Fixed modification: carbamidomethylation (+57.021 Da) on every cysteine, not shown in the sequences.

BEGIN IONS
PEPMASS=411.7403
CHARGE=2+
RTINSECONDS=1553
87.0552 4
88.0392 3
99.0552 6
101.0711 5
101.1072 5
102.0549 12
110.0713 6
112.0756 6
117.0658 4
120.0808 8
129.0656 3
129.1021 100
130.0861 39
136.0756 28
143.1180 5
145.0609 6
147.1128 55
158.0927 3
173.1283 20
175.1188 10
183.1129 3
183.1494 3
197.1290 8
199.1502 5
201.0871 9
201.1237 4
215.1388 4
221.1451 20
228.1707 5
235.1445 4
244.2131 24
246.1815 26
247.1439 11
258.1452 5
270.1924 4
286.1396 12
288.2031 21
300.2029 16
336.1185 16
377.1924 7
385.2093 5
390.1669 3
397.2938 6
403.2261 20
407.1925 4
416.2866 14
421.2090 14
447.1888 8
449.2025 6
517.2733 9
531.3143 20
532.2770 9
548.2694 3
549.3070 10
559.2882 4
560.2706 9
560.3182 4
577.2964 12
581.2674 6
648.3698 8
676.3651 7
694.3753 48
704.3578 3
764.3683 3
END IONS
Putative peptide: KYDGIVK
Match confidence: confident, 99%
Theoretical neutral mass: 821.4647 Da
Matched intensity: 61%
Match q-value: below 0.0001
Residues whose order the peaks leave open: G4-I5
Fragment matches: y1 = 147.1128 | y2 = 246.1815 | y4 = 416.2866 | y5 = 531.3143 | y6 = 694.3753 | b3 = 407.1925 | b5 = 577.2964 | b6 = 676.3651 | y1-H2O = 129.1021 | y1-NH3 = 130.0861 | y2-H2O = 228.1707 | b3-NH3 = 390.1669 | b4-NH3 = 447.1888 | b5-H2O = 559.2882 | b5-NH3 = 560.2706 | a1 = 101.1072 | a5 = 549.3070 | a6 = 648.3698 | prec-NH3 2+ = 403.2261 | internal DGI = 286.1396 | internal YDG = 336.1185 | internal DGIV = 385.2093 | internal YDGI = 449.2025 | D immonium = 88.0392 | Y immonium = 136.0756

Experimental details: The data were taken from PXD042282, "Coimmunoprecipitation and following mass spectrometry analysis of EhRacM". Organism of origin: Entamoeba histolytica HM-1:IMSS. Sample details: strain: HM-1:IMSS; material: trophozoites; genotype: HA-EhRacM overexpression; treatment: DSP crosslinking; medium: BIS medium; extract: anti-HA co-immunoprecipitation eluate. The sample was digested using trypsin. For these measurements the instrument was Orbitrap Fusion Lumos.